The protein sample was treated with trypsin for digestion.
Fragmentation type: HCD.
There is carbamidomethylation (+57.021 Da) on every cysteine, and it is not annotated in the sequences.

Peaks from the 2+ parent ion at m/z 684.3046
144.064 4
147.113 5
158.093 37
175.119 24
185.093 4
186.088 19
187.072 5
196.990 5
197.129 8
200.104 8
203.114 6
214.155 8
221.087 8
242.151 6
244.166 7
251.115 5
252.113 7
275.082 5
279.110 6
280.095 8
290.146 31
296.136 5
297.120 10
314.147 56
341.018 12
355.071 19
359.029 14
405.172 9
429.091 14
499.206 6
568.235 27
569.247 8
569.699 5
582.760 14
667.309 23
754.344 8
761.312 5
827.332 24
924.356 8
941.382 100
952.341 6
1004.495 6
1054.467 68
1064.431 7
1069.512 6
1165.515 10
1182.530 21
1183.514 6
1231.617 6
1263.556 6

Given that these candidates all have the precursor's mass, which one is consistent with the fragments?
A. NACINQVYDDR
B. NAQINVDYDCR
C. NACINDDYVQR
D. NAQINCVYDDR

Option D.

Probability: 99%
Annotation: 941.382 y7 | 1054.467 y8 | 314.147 b3 | 158.093 a2 | 290.146 y2 | 568.235 y4 | 827.332 y6 | 175.119 y1 | 667.309 y5 | 1182.530 y9 | 186.088 b2 | 582.760 y9-H2O 2+ | 1165.515 y9-NH3 | 297.120 b3-NH3 | 405.172 y3 | 200.104 int(AQ) | 214.155 int(QI-CO) | 924.356 y7-NH3 | 242.151 int(QI) | 296.136 b3-H2O | 275.082 int(NC)